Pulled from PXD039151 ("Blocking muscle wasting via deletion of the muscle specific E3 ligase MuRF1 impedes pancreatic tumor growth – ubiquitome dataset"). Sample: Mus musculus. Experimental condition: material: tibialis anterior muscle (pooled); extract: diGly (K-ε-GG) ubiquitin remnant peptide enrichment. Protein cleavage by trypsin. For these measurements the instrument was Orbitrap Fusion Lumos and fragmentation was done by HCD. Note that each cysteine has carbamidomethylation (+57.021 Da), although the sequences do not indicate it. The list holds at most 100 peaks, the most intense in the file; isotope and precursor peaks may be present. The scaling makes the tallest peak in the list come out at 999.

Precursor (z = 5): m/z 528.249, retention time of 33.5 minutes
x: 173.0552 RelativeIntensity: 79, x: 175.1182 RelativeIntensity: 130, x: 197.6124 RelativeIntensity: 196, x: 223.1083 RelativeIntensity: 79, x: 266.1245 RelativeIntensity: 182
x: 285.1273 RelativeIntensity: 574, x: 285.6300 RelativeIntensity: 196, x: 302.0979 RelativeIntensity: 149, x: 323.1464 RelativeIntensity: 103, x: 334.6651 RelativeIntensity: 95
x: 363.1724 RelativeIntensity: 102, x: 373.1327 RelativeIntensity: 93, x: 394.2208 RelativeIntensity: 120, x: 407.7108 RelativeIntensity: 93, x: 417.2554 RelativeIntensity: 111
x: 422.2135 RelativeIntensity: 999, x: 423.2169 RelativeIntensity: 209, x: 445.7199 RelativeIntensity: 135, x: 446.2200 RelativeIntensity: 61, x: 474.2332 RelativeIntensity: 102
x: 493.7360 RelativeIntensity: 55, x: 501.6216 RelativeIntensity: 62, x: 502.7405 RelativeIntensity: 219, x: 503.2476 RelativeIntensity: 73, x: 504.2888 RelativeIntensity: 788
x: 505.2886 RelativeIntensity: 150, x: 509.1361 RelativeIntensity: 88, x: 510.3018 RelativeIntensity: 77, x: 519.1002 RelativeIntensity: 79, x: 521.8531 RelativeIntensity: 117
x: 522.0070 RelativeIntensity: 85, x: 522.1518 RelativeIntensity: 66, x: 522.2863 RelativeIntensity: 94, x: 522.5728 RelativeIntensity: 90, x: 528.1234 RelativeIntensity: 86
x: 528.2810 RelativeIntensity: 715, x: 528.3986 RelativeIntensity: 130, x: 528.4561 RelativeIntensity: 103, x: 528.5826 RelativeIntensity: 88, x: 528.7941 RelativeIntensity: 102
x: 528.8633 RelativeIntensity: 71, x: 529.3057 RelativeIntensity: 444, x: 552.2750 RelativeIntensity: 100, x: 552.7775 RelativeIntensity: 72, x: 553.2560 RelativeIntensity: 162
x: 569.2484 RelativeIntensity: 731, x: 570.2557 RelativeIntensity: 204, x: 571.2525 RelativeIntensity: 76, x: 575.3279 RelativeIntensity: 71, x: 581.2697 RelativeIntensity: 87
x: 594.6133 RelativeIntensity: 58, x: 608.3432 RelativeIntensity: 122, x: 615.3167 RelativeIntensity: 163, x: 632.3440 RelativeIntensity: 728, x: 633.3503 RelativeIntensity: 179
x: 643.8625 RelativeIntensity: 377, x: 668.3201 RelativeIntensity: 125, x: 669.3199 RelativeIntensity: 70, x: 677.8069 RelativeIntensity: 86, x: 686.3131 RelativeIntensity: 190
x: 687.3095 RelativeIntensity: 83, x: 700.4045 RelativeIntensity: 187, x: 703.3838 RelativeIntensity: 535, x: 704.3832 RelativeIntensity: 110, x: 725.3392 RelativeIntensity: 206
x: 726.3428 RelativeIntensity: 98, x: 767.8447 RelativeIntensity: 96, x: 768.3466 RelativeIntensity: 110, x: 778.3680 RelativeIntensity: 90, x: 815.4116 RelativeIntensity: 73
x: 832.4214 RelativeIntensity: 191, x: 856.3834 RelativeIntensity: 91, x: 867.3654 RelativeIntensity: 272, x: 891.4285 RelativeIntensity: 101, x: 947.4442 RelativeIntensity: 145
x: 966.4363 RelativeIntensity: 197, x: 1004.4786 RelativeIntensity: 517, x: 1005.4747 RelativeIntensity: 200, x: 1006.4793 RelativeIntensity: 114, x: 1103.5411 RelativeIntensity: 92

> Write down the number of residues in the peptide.
The peptide has 23 residues.

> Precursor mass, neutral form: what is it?
2636.209 Da; that is (m/z − 1.00728) times 5.

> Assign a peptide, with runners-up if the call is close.
#1 HQGVM[Oxidation]VGMGQKDSYVGDEAQSK[GG]R (prob. 99%)

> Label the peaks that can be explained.
173.0552: int. GD
175.1182: y1
266.1245: b2
285.1273: b5++
285.6300: b5++ M+1
302.0979: int. GDE
323.1464: b3
334.6651: b6++
363.1724: b7++
373.1327: int. GDEA
394.2208: a4
407.7108: y6-H2O++
417.2554: y2
422.2135: b4
423.2169: b4 M+1
474.2332: y7++
493.7360: y8-H2O++
502.7405: y8++
504.2888: y3
505.2886: y3 M+1
552.2750: y9++
552.7775: y9++ M+1
569.2484: b5
570.2557: b5 M+1
594.6133: y15+++
615.3167: y4-NH3
632.3440: y4
633.3503: y4 M+1
668.3201: b6
669.3199: b6 M+1
677.8069: b13-NH3++
686.3131: b13++
703.3838: y5
704.3832: y5 M+1
725.3392: b7
726.3428: b7 M+1
767.8447: b14++
768.3466: b14++ M+1
815.4116: y6-NH3
832.4214: y6
856.3834: b8
891.4285: y15++
947.4442: y7
1004.4786: y8
1005.4747: y8 M+1
1006.4793: y8 M+2
1103.5411: y9

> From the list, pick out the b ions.
b2, b3, b4, b5, b6, b7, b8, b13 and b14.

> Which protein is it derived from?
Actin, cytoplasmic 2 (Actg1, P63260), residues 40 to 62 (not unique: other genes encoding it, 6).

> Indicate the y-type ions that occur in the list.
y1, y2, y3, y4, y5, y6, y7, y8, y9 and y15.